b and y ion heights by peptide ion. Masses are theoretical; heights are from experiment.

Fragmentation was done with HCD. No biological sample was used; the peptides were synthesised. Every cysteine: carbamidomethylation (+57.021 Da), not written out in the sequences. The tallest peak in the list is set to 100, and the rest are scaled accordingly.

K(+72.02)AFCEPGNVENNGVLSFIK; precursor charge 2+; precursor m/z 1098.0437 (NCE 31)
147.11, 13% "y1";
260.20, 15% "y2";
272.16, 58% "b2";
407.27, 13% "y3";
419.23, 87% "b3";
494.30, 30% "y4";
607.38, 22% "y5";
706.45, 2% "y6";
708.30, 1% "b5";
744.40, 28% "y14++";
763.47, 10% "y7";
808.92, 2% "y15++";
862.38, 5% "b7";
877.51, 5% "y8";
888.93, 1% "y16++";
991.56, 17% "y9";
997.99, 1% "y18++";
1075.49, 1% "b9";
1120.60, 28% "y10";
1219.67, 12% "y11";
1333.71, 3% "y12";
1390.73, 11% "y13";
1487.79, 100% "y14";
1489.64, 1% "b13";
1616.83, 8% "y15"

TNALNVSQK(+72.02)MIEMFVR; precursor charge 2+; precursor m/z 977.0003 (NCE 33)
175.12, 100% "y1";
216.10, 48% "b2";
274.19, 5% "y2";
287.14, 57% "b3";
514.26, 5% "b5";
552.30, 14% "y4";
613.33, 7% "b6";
627.32, 13% "y9++";
681.34, 13% "y5";
794.42, 6% "y6";
833.94, 5% "y13++";
925.46, 12% "y7";
926.48, 8% "y15++";
1125.58, 8% "y8";
1253.64, 6% "y9";
1340.67, 12% "y10"

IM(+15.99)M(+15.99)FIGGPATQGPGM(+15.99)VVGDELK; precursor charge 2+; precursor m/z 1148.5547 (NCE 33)
147.11, 16% "y1";
260.20, 20% "y2";
261.13, 71% "b2";
389.24, 12% "y3";
408.16, 75% "b3";
504.27, 12% "y4";
555.23, 66% "b4";
561.29, 62% "y5";
660.36, 36% "y6";
668.31, 23% "b5";
759.42, 20% "y7";
782.36, 10% "b7";
1060.53, 31% "y10";
1117.56, 100% "y11";
1346.66, 9% "y13";
1514.75, 26% "y15";
1628.79, 43% "y17"

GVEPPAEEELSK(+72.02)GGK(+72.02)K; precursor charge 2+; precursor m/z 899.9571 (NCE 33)
147.11, 4% "y1";
157.10, 7% "b2";
286.14, 2% "b3";
347.23, 8% "y2";
404.25, 2% "y3";
461.27, 5% "y4";
661.39, 3% "y5";
708.86, 10% "y12++";
748.42, 8% "y6";
757.39, 100% "y13++";
861.50, 4% "y7";
990.55, 4% "y8";
1119.59, 6% "y9";
1248.63, 6% "y10";
1319.67, 5% "y11";
1416.72, 17% "y12";
1513.77, 9% "y13"

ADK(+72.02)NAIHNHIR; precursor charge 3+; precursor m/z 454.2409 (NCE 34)
175.12, 32% "y1";
187.07, 16% "b2";
213.13, 2% "y3++";
270.16, 1% "y4++";
288.20, 16% "y2";
338.69, 50% "y5++";
387.19, 8% "b3";
395.23, 13% "y6++";
425.26, 26% "y3";
430.75, 15% "y7++";
487.77, 25% "y8++";
501.23, 15% "b4";
539.30, 61% "y4";
572.27, 3% "b5";
587.83, 18% "y9++";
593.80, 5% "b10++";
645.34, 17% "y10++";
676.36, 100% "y5";
789.45, 31% "y6";
860.48, 20% "y7";
974.53, 23% "y8"

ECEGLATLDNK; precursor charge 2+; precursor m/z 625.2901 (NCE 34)
147.11, 100% "y1";
261.16, 49% "y2";
290.08, 9% "b2";
376.18, 14% "y3";
489.27, 7% "y4";
590.31, 21% "y5";
661.35, 36% "y6";
831.46, 16% "y8";
874.40, 13% "b8"

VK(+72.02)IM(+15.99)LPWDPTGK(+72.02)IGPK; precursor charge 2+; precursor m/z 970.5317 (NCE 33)
147.11, 14% "y1";
300.19, 64% "b2";
301.19, 18% "y3";
413.28, 37% "b3";
414.27, 17% "y4";
560.31, 20% "b4";
614.39, 6% "y5";
635.33, 15% "b10++";
671.41, 10% "y6";
869.51, 91% "y8";
984.54, 19% "y9";
1267.67, 100% "y11";
1380.75, 12% "y12";
1527.79, 6% "y13"

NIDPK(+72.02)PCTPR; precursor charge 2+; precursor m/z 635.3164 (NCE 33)
175.12, 26% "y1";
228.13, 100% "b2";
272.17, 25% "y2";
343.16, 49% "b3";
373.22, 11% "y3";
440.21, 3% "b4";
640.33, 4% "b5"

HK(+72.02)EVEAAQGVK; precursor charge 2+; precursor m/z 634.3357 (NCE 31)
147.11, 60% "y1";
246.18, 20% "y2";
303.20, 31% "y3";
338.18, 100% "b2";
383.69, 7% "b6++";
419.21, 12% "b7++";
431.26, 14% "y4";
467.22, 18% "b3";
483.24, 5% "b8++";
502.30, 14% "y5";
511.75, 18% "b9++";
565.81, 10% "y10++";
566.29, 18% "b4";
573.34, 21% "y6";
695.34, 18% "b5";
702.38, 16% "y7";
766.37, 20% "b6";
801.45, 26% "y8";
837.41, 19% "b7";
930.49, 75% "y9";
965.47, 9% "b8";
1022.49, 24% "b9";
1121.56, 9% "b10";
1130.61, 38% "y10"

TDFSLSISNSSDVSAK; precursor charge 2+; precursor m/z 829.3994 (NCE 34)
147.11, 79% "y1";
217.08, 73% "b2";
218.15, 27% "y2";
305.18, 51% "y3";
451.18, 30% "b4";
807.38, 27% "y8";
894.42, 85% "y9";
1007.50, 30% "y10";
1094.53, 100% "y11";
1207.62, 22% "y12";
1294.65, 28% "y13"

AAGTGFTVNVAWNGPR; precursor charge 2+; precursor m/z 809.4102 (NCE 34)
143.08, 14% "b2";
175.12, 58% "y1";
200.10, 14% "b3";
272.17, 7% "y2";
301.15, 5% "b4";
329.19, 12% "y3";
358.17, 4% "b5";
443.24, 16% "y4";
629.32, 31% "y5";
700.35, 66% "y6";
799.42, 37% "y7";
913.46, 96% "y8";
918.47, 39% "b10";
1012.53, 69% "y9";
1113.58, 100% "y10";
1260.65, 35% "y11";
1317.67, 55% "y12";
1418.72, 5% "y13";
1475.74, 4% "y14"